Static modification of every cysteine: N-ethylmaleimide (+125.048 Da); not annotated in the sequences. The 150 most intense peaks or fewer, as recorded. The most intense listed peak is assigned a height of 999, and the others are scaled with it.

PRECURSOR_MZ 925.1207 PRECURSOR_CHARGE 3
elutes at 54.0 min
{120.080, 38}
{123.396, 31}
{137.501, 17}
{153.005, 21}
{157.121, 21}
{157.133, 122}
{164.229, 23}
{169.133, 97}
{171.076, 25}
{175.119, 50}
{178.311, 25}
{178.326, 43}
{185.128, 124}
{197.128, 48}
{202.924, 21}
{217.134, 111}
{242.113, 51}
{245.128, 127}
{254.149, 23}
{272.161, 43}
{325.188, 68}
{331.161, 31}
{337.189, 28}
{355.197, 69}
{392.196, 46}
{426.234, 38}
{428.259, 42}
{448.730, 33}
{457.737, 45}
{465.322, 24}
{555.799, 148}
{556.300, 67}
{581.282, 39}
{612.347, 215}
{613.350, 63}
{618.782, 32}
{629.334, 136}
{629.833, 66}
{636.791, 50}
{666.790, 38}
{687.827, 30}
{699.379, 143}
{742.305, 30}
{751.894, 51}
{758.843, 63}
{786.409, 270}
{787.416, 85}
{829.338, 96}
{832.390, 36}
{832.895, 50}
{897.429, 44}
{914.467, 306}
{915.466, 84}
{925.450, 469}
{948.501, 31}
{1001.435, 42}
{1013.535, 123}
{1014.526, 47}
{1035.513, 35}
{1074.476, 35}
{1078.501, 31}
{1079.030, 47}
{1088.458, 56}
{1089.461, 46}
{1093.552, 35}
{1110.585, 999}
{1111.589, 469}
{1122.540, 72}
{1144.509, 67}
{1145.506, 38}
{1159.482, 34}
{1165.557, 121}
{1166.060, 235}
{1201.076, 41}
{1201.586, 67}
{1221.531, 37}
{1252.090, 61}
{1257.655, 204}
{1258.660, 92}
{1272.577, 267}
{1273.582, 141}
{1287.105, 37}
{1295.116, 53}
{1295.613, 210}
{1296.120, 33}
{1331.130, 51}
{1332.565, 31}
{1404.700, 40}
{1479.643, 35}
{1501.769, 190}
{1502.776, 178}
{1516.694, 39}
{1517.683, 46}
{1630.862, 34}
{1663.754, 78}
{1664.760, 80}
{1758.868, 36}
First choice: LASTASSSSSHQQPFFPVQSSPSGPVR, probability 99%
Modified residues: none | Bonds covered: 16 of 26 | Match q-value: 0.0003 | Source protein: Ribosomal protein S9/S16-domain containing protein (FGENESH: predicted gene_3.396, A0A0K3C8M3) | Organism: Rhodotorula toruloides | Order not shown by the fragments: L1-A2, S6-Q12, P22-S23, G24-V26
Interpreted peaks: 175.12 y1+ | 428.26 y4+ | 612.35 y6+ | 699.38 y7+ | 786.41 y8+ | 914.47 y9+ | 457.74 y9++ | 1013.54 y10+ | 1110.59 y11+ | 555.80 y11++ | 1257.66 y12+ | 629.33 y12++ | 1404.70 y13+ | 1501.77 y14+ | 1165.56 y22++ | 1201.08 y23++ | 1295.12 y25++ | 185.13 b2+ | 272.16 b3+ | 1144.51 b12+ | 1272.58 b13+ | 636.79 b13++ | 1516.69 b15+ | 758.84 b15++ | 1663.75 b16+ | 832.39 b16++ | 897.43 y9-NH3+ | 448.73 y9-H2O++ | 1093.55 y11-NH3+ | 254.15 b3-H2O+ | 355.20 b4-H2O+ | 426.23 b5-H2O+ | 157.13 a2+ | 169.13 int. PV-CO | 197.13 int. PV | 217.13 int. PF-CO | 242.11 int. PSG | 245.13 int. PF | 325.19 int. PVQ | 331.16 int. ASTA | 392.20 int. PFF | 120.08 F immonium | 556.30 y11++ iso1 | 613.35 y6+ iso1 | 629.83 y12++ iso1 | 787.42 y8+ iso1 | 832.90 b16++ iso1 | 915.47 y9+ iso1 | 1111.59 y11+ iso1 | 1145.51 b12+ iso1 | 1166.06 y22++ iso1 | 1201.59 y23++ iso1 | 1258.66 y12+ iso1 | 1273.58 b13+ iso1 | 1502.78 y14+ iso1 | 1664.76 b16+ iso1

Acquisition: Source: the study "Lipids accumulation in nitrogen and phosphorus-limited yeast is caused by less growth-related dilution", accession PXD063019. The study's record names Yarrowia lipolytica and Rhodotorula toruloides. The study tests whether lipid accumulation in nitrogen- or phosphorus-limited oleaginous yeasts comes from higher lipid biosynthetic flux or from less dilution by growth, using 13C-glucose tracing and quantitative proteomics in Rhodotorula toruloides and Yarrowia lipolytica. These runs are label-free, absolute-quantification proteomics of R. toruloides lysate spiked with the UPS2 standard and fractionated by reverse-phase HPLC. For digestion, trypsin was used. Tandem mass spectra were obtained by HCD.